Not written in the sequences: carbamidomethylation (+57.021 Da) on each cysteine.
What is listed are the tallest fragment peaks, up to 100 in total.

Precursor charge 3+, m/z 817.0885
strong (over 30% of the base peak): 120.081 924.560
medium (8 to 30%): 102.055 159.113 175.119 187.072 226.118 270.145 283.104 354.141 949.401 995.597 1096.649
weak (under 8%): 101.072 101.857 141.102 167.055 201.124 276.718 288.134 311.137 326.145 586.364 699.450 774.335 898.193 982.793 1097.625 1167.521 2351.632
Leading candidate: TPM[Oxidation]AAFQGEFASVTAPQLGAVAIR - 90%
Mods: oxidation on M3; Calculated mass: 2448.2471 Da; Precursor mass error: -1.4 ppm; Explained intensity: 75%; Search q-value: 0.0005; Protein match: Acetyl-CoA C-acyltransferase (H16_A0170, Q0KF99); Location: 12-35; Organism: Cupriavidus necator; Precursor neutral mass: 2448.244 Da; Order not fixed by the main ion series: T1-E9, F10-A11, S12-V13, P16-Q17, G19-I23
Peak labels:
101.07  Imm-Q
102.06  Imm-E
120.08  Imm-F
175.12  y1
187.07  int GE
201.12  int VT
226.12  int PQ
270.15  int TAP
586.36  y6
699.45  y7
924.56  y9
949.40  b9
995.60  y10
1096.65  y11
1167.52  b11

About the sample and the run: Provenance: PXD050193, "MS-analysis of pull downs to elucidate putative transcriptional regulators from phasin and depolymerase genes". Taxonomy: Cupriavidus necator H16. Sample conditions: strain: Re2058/pCB113 (derived from H16); material: promoter pull-down eluate from crude protein extract; medium: mineral salts medium with canola oil and urea; treatment: promoter DNA pull-down. The enzyme used for digestion was trypsin. MS instrument: Q Exactive HF. Fragments with a clear isotope pattern were recalculated as singly charged ions.